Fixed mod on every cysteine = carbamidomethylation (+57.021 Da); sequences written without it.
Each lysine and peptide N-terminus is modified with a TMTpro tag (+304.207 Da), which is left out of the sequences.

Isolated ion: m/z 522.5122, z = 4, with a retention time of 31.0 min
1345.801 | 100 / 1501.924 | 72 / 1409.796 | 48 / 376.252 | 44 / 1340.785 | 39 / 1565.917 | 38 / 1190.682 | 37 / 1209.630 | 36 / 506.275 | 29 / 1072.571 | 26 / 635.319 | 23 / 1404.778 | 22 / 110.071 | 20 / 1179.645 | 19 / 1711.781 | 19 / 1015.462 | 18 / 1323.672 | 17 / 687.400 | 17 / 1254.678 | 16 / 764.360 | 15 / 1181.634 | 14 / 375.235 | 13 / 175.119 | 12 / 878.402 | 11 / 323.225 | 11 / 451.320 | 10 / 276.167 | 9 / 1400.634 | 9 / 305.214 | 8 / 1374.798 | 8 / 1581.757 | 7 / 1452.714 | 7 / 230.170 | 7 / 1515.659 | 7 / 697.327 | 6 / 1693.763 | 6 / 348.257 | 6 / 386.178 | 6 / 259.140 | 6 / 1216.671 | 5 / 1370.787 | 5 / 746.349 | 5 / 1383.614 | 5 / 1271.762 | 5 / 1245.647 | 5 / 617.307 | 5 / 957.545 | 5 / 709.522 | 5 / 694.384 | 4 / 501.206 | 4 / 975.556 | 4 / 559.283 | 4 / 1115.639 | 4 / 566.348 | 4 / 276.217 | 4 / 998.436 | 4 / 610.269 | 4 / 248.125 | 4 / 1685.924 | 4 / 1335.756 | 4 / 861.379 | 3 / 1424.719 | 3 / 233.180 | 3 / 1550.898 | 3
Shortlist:
1. APVDNRDHNEEMVTR, 99%
PTMs: only the fixed ones | Elemental formula: C79[13C]7H140N26[15N]2O30S | Error: +0.5 ppm | Matched intensity: 46% | From protein: Secretogranin-1 (Chgb, O35314) | Location: 21-35 | Organism: Rattus norvegicus | Measured neutral mass: 2086.020 Da | Peptide ends: one end was not made by the enzyme
Peak labels:
1345.801 | 100 = ? / 1501.924 | 72 = ? / 1409.796 | 48 = ? / 376.252 | 44 = b(1) / 1340.785 | 39 = ? / 1565.917 | 38 = ? / 1190.682 | 37 = ? / 1209.630 | 36 = b(8) / 506.275 | 29 = y(4) / 1072.571 | 26 = b(7) / 635.319 | 23 = y(5) / 1404.778 | 22 = ? / 110.071 | 20 = imm. H / 1179.645 | 19 = ? / 1711.781 | 19 = y(14) / 1015.462 | 18 = y(8) / 1323.672 | 17 = b(9) / 687.400 | 17 = b(4) / 1254.678 | 16 = ? / 764.360 | 15 = y(6) / 1181.634 | 14 = a(8) / 375.235 | 13 = y(3) / 175.119 | 12 = y(1) / 878.402 | 11 = y(7) / 323.225 | 11 = ? / 451.320 | 10 = ? / 276.167 | 9 = y(2) / 1400.634 | 9 = y(11) / 305.214 | 8 = cleaved tag / 1374.798 | 8 = ? / 1581.757 | 7 = b(11) / 1452.714 | 7 = b(10) / 230.170 | 7 = ? / 1515.659 | 7 = y(12) / 697.327 | 6 = internal PVDNRD / 1693.763 | 6 = y(14)-H2O / 348.257 | 6 = a(1) / 386.178 | 6 = internal DNR / 259.140 | 6 = y(2)-NH3 / 1216.671 | 5 = ? / 1370.787 | 5 = ? / 746.349 | 5 = y(6)-H2O / 1383.614 | 5 = y(11)-NH3 / 1271.762 | 5 = ? / 1245.647 | 5 = ? / 617.307 | 5 = y(5)-H2O / 957.545 | 5 = b(6) / 709.522 | 5 = ? / 694.384 | 4 = ? / 501.206 | 4 = internal DNRD / 975.556 | 4 = ? / 559.283 | 4 = ? / 1115.639 | 4 = ? / 566.348 | 4 = ? / 276.217 | 4 = ? / 998.436 | 4 = y(8)-NH3 / 610.269 | 4 = ? / 248.125 | 4 = ? / 1685.924 | 4 = ? / 1335.756 | 4 = ? / 861.379 | 3 = y(7)-NH3 / 1424.719 | 3 = a(10) / 233.180 | 3 = ? / 1550.898 | 3 = ?

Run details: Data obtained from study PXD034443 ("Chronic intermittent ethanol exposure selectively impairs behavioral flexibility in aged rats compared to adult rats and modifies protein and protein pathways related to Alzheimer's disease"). This one is from Rattus norvegicus. Sample details: material: hippocampus; time: young adult (8 weeks old at start); tmt mix: ethanol gavage and water gavage rats; fraction: 8. Digestion: trypsin. Analysis was carried out on Q Exactive HF.